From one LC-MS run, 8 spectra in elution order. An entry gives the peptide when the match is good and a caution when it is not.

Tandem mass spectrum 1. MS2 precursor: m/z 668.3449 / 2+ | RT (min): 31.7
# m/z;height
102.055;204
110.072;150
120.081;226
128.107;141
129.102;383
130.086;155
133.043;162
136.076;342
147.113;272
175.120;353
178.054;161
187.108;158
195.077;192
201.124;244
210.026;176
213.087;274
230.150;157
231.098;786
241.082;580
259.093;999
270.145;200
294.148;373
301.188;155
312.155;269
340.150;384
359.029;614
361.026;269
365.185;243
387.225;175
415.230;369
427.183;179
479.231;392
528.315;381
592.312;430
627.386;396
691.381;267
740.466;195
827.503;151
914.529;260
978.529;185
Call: EEVSSLVINAM[Oxidation]K
How sure: almost certain, 99%
Observed mass: 1334.675 Da
Residues whose order the peaks leave open: S4-L6
Assignments: 147.113 is y1 | 294.148 is y2 | 365.185 is y3 | 479.231 is y4 | 592.312 is y5 | 691.381 is y6 | 978.529 is y9 | 259.093 is b2 | 129.102 is y1-H2O | 130.086 is y1-NH3 | 230.150 is y2-CH4SO | 301.188 is y3-CH4SO | 415.230 is y4-CH4SO | 528.315 is y5-CH4SO | 627.386 is y6-CH4SO | 740.466 is y7-CH4SO | 827.503 is y8-CH4SO | 914.529 is y9-CH4SO | 241.082 is b2-H2O | 340.150 is b3-H2O | 427.183 is b4-H2O | 102.055 is a1 | 231.098 is a2 | 187.108 is internal VS | 201.124 is internal SL | 387.225 is internal VSSL

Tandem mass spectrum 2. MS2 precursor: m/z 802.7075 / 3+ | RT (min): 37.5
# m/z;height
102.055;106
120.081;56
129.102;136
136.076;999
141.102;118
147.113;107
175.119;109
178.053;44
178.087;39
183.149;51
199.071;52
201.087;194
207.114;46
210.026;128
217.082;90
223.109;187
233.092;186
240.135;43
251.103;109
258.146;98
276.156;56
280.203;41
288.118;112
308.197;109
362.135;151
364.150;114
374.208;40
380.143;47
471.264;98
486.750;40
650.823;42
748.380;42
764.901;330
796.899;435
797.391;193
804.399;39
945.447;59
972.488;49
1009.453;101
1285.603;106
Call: YSEAEYAPPIYIAEM[Oxidation]EKEEK
How sure: highly likely, 90%
Observed mass: 2405.101 Da
Residues whose order the peaks leave open: Y1-S2, A4-A7, P9-I10, Y11-I12, A13-E18
Assignments: 147.113 is y1 | 276.156 is y2 | 1009.453 is y8 | 1285.603 is y10 | 748.380 is y12^2+ | 796.899 is y13^2+ | 251.103 is b2 | 380.143 is b3 | 129.102 is y1-H2O | 258.146 is y2-H2O | 764.901 is y13-CH4SO^2+ | 233.092 is b2-H2O | 362.135 is b3-H2O | 223.109 is a2 | 199.071 is internal SE-H2O | 201.087 is internal EA | 217.082 is internal SE | 288.118 is internal SEA | 308.197 is internal PPI | 364.150 is internal AEY | 374.208 is internal PIY | 471.264 is internal PPIY | 102.055 is Imm-E | 136.076 is Imm-Y

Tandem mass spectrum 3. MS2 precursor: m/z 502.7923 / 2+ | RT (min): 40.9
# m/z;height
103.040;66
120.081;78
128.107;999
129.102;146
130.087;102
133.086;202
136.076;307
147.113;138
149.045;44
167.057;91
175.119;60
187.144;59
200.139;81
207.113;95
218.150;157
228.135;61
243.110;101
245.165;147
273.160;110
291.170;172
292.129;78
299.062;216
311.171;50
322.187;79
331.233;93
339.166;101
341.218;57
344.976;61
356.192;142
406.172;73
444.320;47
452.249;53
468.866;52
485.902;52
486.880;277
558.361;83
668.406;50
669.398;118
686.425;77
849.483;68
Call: [Acetyl]-LYQNLLAK
How sure: almost certain, 99%
Observed mass: 1003.570 Da
Residues whose order the peaks leave open: none
Assignments: 147.113 is y1 | 218.150 is y2 | 331.233 is y3 | 444.320 is y4 | 558.361 is y5 | 686.425 is y6 | 849.483 is y7 | 129.102 is y1-H2O | 130.087 is y1-NH3 | 200.139 is y2-H2O | 669.398 is y6-NH3 | 128.107 is a1 | 291.170 is a2 | 228.135 is internal NL | 243.110 is internal QN | 292.129 is internal YQ | 341.218 is internal NLL | 356.192 is internal QNL | 406.172 is internal YQN | 136.076 is Imm-Y

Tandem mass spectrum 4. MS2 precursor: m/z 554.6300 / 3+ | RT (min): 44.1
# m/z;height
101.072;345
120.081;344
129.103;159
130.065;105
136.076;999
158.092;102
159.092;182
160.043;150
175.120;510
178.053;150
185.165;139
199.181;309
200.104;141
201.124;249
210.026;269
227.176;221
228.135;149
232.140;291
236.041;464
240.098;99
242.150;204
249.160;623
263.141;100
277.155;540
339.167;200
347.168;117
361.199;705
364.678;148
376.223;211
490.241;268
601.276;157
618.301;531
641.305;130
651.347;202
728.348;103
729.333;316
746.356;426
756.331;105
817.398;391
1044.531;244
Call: LYVLQGGLAQQEWR isolated at M+1
How sure: more likely than not, 80%
Close rivals: LYVLQ[Deamidated]GGLAQQEWR [less likely, 5%]
The 1 Da shift has two readings: isotope or deamidation.
Observed mass: 1660.868 Da (M+1 peak)
Assignments (first sequence): 175.120 is y1 | 361.199 is y2 | 490.241 is y3 | 618.301 is y4 | 746.356 is y5 | 817.398 is y6 | 1044.531 is y9 | 277.155 is b2 | 376.223 is b3 | 158.092 is y1-NH3 | 601.276 is y4-NH3 | 728.348 is y5-H2O | 729.333 is y5-NH3 | 364.678 is y5-H2O^2+ | 249.160 is a2 | 200.104 is internal AQ | 228.135 is internal GGL | 242.150 is internal LQ | 263.141 is internal YV | 101.072 is Imm-Q | 136.076 is Imm-Y | 159.092 is Imm-W

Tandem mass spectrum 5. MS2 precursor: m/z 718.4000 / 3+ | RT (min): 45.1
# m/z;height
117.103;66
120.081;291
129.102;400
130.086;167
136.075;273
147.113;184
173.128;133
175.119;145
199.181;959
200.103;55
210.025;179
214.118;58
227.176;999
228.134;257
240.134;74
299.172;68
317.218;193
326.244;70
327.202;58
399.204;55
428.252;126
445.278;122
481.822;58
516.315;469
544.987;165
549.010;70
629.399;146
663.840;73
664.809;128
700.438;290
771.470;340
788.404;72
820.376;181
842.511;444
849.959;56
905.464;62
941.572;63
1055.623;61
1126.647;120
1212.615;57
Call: LLVQ[Deamidated]ADEKEANVAAAIAQGIK
How sure: almost certain, 98%
Observed mass: 2152.178 Da
Residues whose order the peaks leave open: A5-E9, G19-I20
Assignments: 147.113 is y1 | 317.218 is y3 | 445.278 is y4 | 516.315 is y5 | 629.399 is y6 | 700.438 is y7 | 771.470 is y8 | 842.511 is y9 | 941.572 is y10 | 1055.623 is y11 | 1126.647 is y12 | 849.959 is y17^2+ | 227.176 is b2 | 326.244 is b3 | 1212.615 is b11 | 129.102 is y1-H2O | 130.086 is y1-NH3 | 428.252 is y4-NH3 | 905.464 is y18-H2O^2+ | 199.181 is a2 | 200.103 is internal AQ | 214.118 is internal NV | 299.172 is internal QGI | 327.202 is internal AAAI

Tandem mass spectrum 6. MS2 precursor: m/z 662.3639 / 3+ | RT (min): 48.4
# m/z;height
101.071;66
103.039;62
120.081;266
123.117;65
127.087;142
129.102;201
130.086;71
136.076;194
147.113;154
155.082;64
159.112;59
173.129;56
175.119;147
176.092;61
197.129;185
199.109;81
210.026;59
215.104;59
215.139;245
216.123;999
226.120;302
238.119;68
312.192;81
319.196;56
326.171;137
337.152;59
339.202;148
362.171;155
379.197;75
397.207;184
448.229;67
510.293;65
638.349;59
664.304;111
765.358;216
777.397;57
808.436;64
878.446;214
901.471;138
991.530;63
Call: ELTALQPQLILTSEETAK
How sure: highly likely, 90%
Observed mass: 1984.070 Da
Residues whose order the peaks leave open: E1-L9, S13-E15, T16-A17
Assignments: 147.113 is y1 | 319.196 is y3 | 664.304 is y6 | 765.358 is y7 | 878.446 is y8 | 991.530 is y9 | 129.102 is y1-H2O | 130.086 is y1-NH3 | 326.171 is b3-H2O | 397.207 is b4-H2O | 510.293 is b5-H2O | 638.349 is b6-H2O | 215.139 is a2 | 339.202 is internal LQP | 101.071 is Imm-Q

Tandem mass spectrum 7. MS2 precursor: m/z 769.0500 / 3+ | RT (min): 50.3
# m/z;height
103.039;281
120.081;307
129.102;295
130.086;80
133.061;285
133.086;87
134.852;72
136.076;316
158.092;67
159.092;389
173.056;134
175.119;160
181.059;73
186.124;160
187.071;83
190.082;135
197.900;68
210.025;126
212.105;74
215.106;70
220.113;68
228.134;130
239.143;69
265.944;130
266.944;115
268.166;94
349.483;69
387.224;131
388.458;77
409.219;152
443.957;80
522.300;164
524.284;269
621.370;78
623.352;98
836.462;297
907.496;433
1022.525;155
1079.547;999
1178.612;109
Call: DAIC[Carbamidomethyl]GSPAAGLNVGN[Deamidated]ATNVIFSR
How sure: highly likely, 90%
Observed mass: 2304.128 Da
Residues whose order the peaks leave open: D1-A2, I3-N12, T17-N18, F21-S22
Assignments: 175.119 is y1 | 409.219 is y3 | 522.300 is y4 | 621.370 is y5 | 836.462 is y7 | 907.496 is y8 | 1022.525 is y9 | 1079.547 is y10 | 1178.612 is y11 | 187.071 is b2 | 158.092 is y1-NH3 | 173.056 is internal GN[Deamidated] | 228.134 is internal LN | 524.284 is internal PAAGLN | 120.081 is Imm-F

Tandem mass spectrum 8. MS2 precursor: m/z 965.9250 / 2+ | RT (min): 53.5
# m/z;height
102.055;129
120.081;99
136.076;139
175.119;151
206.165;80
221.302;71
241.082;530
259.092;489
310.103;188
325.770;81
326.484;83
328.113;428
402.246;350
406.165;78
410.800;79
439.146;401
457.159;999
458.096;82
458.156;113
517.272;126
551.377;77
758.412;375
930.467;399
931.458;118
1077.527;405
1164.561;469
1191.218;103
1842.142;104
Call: [Gln->pyro-Glu]-QSEEFYSFGDLQDVQR
How sure: almost certain, 98%
Observed mass: 1929.835 Da
Residues whose order the peaks leave open: Q1-E3, F5-Y6, G9-D10, L11-Q12, V14-Q15
Assignments: 175.119 is y1 | 402.246 is y3 | 517.272 is y4 | 758.412 is y6 | 930.467 is y8 | 1077.527 is y9 | 1164.561 is y10 | 328.113 is b3 | 457.159 is b4 | 310.103 is b3-H2O | 439.146 is b4-H2O | 241.082 is internal EE-H2O | 259.092 is internal EE | 102.055 is Imm-E | 120.081 is Imm-F | 136.076 is Imm-Y

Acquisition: Source organism: Homo sapiens. Experimental condition: material: ejaculated spermatozoa. Protease used: trypsin. MS/MS fragmentation: HCD.